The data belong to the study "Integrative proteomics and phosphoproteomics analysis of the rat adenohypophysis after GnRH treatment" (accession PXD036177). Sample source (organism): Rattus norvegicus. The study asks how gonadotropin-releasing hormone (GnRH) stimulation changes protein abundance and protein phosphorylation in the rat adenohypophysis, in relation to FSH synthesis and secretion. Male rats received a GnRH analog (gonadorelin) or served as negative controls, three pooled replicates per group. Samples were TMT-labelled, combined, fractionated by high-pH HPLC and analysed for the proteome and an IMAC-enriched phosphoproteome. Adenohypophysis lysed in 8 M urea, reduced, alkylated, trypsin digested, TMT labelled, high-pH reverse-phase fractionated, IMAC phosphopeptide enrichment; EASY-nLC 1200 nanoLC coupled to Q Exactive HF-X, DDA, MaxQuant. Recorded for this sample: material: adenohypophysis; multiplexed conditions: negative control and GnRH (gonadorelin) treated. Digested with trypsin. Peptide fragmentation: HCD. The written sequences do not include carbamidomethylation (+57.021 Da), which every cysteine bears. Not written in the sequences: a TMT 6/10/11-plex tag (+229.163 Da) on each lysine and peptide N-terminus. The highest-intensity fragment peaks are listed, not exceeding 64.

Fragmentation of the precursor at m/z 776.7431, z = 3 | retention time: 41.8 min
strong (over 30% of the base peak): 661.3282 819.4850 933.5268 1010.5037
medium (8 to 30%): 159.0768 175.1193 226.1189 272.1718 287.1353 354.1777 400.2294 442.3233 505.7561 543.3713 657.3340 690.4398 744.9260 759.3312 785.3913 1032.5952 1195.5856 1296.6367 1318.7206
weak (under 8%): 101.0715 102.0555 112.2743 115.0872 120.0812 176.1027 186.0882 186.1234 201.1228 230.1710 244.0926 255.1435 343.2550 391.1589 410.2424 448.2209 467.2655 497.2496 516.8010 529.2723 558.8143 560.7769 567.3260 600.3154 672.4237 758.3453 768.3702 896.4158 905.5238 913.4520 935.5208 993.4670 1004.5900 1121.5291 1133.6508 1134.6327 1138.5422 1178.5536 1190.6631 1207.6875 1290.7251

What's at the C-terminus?
Arginine, i.e. R.

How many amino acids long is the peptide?
The peptide is 19 residues long.

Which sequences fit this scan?
1. LVTFENVTGQPQQGAEQPR (99%)

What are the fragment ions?
101.0715 → imm. Q
102.0555 → imm. E
120.0812 → imm. F
159.0768 → internal-TG
175.1193 → y1
186.0882 → internal-GQ
201.1228 → internal-VT
226.1189 → internal-QP
230.1710 → whole tag
244.0926 → internal-EN
255.1435 → y2-NH3
272.1718 → y2
287.1353 → internal-TGQ
343.2550 → b1
354.1777 → internal-QPQ
391.1589 → internal-FEN
400.2294 → y3
442.3233 → b2
448.2209 → y8-H2O++
505.7561 → y9++
529.2723 → y4
543.3713 → b3
560.7769 → y10-H2O++
600.3154 → y5
657.3340 → y6
672.4237 → b4-H2O
690.4398 → b4
768.3702 → y7-NH3
785.3913 → y7
819.4850 → b5
896.4158 → y8-NH3
913.4520 → y8
933.5268 → b6
1010.5037 → y9
1032.5952 → b7
1121.5291 → y10-NH3
1133.6508 → b8
1178.5536 → y11-NH3
1190.6631 → b9
1195.5856 → y11
1290.7251 → a10
1296.6367 → y12
1318.7206 → b10

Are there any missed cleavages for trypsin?
Zero missed sites.

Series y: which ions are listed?
y1, y2, y3, y4, y5, y6, y7, y8, y9, y11 and y12.